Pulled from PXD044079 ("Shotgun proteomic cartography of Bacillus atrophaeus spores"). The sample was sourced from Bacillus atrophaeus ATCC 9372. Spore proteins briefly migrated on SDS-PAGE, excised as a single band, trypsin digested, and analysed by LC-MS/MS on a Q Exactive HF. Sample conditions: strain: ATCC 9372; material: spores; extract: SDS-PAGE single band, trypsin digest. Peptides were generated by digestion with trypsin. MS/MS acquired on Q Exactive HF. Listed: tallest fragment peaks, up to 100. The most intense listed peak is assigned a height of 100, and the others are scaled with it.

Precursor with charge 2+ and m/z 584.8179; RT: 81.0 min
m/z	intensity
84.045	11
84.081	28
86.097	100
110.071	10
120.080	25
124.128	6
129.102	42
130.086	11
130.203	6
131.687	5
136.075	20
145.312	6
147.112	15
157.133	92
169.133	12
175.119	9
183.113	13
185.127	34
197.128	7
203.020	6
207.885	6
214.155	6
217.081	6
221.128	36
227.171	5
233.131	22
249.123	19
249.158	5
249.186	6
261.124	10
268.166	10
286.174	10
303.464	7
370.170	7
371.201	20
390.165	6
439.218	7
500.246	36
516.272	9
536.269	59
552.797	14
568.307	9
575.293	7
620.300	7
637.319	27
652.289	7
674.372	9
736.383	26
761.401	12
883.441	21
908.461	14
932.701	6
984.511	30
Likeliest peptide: AITFVTPYEK 0.99
Modifications: none
Formula: C56H85N11O16
Mass error: +3.1 ppm
Intensity explained: 68%
Backbone bonds with an ion: 7 of 9
From protein: ATP-dependent RNA helicase DbpA (dbpA, A0ABN3ZFV8)
Protein positions: 342-351
Stretches of unproven order: A1-I2, Y8-E9
What each peak is: 84.045 (immonium E-H2O), 84.081 (immonium K-NH3), 86.097 (immonium L/I), 120.080 (immonium F), 129.102 (y(1)-H2O), 130.086 (y(1)-NH3), 136.075 (immonium Y), 147.112 (y(1)), 157.133 (a(2)), 185.127 (b(2)), 221.128 (int. TF-CO), 249.123 (int. TF), 261.124 (int. PY), 268.166 (b(3)-H2O), 286.174 (b(3)), 390.165 (int. PYE), 439.218 (y(3)), 536.269 (y(4)), 637.319 (y(5)), 736.383 (y(6)), 883.441 (y(7)), 984.511 (y(8))